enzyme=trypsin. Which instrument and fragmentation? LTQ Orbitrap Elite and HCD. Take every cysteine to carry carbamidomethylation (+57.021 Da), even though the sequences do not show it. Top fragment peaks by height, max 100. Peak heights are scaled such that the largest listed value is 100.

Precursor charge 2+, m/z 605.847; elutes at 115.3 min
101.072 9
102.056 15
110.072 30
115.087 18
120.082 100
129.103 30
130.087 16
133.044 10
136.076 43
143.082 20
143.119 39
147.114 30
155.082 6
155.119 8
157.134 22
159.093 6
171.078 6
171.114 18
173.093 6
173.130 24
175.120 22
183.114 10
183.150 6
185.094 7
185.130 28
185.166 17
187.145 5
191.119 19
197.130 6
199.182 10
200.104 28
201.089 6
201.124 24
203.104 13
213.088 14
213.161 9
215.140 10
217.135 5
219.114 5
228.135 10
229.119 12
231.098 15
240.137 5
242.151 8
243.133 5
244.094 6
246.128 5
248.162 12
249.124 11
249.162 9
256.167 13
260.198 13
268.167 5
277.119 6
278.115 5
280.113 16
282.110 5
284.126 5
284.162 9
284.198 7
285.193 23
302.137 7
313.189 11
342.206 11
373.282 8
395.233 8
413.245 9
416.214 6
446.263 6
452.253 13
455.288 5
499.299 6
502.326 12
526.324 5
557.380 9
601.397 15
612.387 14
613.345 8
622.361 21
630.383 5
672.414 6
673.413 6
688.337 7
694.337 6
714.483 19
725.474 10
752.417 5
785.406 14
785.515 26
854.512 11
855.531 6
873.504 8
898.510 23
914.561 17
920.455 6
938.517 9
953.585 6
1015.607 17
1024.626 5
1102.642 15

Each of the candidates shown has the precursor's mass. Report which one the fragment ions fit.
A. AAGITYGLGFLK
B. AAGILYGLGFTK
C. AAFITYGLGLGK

Answer: B
Matched b and y ion counts: 6 for A, 9 for B and 2 for C.

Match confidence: very strong
Ion assignments: imm(F) 120.082; imm(Y) 136.076; y1-H2O 129.103; y1 147.114; b3 200.104; y8 898.510; a4 285.193; y6 622.361; b2 143.082; a2 115.087; y1-NH3 130.087; y4 452.253; y2 248.162; b4 313.189; int. GLG 228.135; int. AGI 242.151; y3 395.233; int. GIL 284.198